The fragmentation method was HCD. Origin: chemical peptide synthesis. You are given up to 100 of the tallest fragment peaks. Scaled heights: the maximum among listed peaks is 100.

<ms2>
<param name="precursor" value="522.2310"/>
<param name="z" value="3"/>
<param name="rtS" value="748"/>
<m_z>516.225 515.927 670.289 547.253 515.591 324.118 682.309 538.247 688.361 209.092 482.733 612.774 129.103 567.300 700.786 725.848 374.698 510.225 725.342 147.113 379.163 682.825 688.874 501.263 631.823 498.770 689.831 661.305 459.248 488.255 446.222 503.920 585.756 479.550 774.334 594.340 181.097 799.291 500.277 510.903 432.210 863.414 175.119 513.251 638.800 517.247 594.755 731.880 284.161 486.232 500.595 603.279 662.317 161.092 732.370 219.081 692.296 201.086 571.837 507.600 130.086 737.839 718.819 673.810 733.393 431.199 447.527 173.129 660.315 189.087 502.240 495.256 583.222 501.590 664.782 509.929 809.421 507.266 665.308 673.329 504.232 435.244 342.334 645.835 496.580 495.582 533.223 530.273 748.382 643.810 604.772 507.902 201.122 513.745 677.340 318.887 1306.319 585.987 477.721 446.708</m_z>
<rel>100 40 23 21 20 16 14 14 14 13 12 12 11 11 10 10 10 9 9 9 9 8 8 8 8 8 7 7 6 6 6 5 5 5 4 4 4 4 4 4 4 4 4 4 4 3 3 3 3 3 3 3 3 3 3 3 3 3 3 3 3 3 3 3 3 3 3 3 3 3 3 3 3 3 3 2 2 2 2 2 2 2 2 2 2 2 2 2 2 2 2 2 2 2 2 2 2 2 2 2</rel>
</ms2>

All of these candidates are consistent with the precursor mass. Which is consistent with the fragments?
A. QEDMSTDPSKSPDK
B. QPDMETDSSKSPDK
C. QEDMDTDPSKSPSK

Candidate B, QPDMETDSSKSPDK.

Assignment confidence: 99%
Assignments:
129.103,y1-18
130.086,y1-17
147.113,y1
209.092,b2-17
324.118,b3-17
374.698,y7^2
432.210,y8^2
446.222,y4
479.550,y13^3
482.733,y9^2
516.225,prec-18^3
538.247,y10-18^2
547.253,y10^2
583.222,b5-18
594.755,b11-18^2
612.774,y11^2
670.289,y12^2
700.786,b13-18^2
718.819,y13^2
748.382,y7
799.291,b7-18
863.414,y8